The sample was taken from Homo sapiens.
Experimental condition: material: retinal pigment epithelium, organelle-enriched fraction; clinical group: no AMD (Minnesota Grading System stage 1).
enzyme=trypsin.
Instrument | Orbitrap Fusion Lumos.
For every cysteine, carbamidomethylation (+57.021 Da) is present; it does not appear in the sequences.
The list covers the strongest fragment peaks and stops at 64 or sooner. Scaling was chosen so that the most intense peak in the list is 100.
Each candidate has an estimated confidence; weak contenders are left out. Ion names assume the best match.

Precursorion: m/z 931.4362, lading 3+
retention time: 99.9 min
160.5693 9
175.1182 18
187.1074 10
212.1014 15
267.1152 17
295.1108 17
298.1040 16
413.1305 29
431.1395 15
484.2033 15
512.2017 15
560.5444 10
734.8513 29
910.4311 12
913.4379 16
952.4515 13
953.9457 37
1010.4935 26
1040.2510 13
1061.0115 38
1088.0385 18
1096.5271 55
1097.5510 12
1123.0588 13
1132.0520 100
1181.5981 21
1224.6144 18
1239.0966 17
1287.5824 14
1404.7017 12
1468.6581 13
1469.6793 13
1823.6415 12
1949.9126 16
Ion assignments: y20++ (1132.0520), y19++ (1096.5271), y18++ (1061.0115), y16++ (953.9457), b4-H2O+ (413.1305), y17++ (1010.4935), y21++ (1181.5981), y1+ (175.1182), y22++ (1239.0966), b3-H2O+ (298.1040), b5-H2O+ (512.2017), b4+ (431.1395), y10-NH3+ (1287.5824), y20-H2O++ (1123.0588), y15++ (910.4311)
What it could be: {"EGEDVAATISATETLSEEEQEELRR": "strong, 90%"}
PTMs: none; Explained intensity: 61%; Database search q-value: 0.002; Observed mass: 2791.287 Da; Peptide ends: one end was not made by the enzyme; Order not shown by the fragments: E1-E3, A11-R24